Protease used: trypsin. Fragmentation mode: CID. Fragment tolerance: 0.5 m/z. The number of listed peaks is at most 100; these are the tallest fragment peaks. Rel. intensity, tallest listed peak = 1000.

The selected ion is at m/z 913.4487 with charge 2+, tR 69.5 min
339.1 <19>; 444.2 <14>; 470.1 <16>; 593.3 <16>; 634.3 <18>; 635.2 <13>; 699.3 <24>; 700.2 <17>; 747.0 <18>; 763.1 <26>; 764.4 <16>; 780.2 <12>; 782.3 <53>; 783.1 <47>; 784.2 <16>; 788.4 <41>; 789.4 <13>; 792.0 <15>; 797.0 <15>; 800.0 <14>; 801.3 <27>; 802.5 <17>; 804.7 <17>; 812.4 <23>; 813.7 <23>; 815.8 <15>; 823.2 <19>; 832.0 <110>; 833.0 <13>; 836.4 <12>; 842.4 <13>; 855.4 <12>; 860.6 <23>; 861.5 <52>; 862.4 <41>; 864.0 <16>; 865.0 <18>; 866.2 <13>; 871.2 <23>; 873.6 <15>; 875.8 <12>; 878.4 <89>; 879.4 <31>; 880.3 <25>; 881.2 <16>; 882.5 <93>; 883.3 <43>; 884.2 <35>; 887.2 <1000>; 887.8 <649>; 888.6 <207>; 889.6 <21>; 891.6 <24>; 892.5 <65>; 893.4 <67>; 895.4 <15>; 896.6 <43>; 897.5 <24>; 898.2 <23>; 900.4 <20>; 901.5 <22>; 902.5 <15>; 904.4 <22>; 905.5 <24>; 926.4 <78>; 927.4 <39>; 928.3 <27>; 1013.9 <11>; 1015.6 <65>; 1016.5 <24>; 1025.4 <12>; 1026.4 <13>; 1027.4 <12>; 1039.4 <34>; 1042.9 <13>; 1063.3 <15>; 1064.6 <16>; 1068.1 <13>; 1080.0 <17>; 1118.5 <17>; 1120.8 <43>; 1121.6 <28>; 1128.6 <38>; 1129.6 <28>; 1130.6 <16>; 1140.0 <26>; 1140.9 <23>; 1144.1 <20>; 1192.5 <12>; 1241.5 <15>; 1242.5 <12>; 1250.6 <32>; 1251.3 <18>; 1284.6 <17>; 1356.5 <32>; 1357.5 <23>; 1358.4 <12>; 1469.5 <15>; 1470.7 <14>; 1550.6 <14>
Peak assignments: 801.3 -> b7 | 802.5 -> b7 isotope | 882.5 -> b8-H2O | 883.3 -> b8-H2O isotope | 904.4 -> precursor-H2O++ | 926.4 -> y7 | 927.4 -> y7 isotope | 1356.5 -> y11 | 1357.5 -> y11 isotope
Possible sequences: {"(cam)-VSLLDDTVYEC(cam)VVEK": "40%", "another sequence or form": "60%"}
Observed mass: 1824.883 Da